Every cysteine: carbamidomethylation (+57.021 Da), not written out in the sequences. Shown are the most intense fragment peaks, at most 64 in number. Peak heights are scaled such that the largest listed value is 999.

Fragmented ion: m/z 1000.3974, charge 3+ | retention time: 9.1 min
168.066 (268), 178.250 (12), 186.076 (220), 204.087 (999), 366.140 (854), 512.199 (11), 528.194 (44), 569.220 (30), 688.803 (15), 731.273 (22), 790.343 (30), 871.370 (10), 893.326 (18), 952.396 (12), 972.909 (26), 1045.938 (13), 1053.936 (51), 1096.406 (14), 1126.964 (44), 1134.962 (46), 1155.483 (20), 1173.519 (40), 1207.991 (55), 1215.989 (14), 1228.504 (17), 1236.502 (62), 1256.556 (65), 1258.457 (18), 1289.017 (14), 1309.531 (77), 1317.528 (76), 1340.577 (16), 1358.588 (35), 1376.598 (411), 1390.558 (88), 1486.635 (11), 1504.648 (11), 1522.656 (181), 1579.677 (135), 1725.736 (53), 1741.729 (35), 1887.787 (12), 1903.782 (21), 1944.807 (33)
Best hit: no peptide assigned

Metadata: Taxonomy: Homo sapiens. Sample conditions: material: blood plasma IgG; clinical group: healthy control. Digestion enzyme: trypsin. MS2 spectra: HCD, acquired on Orbitrap Fusion Lumos.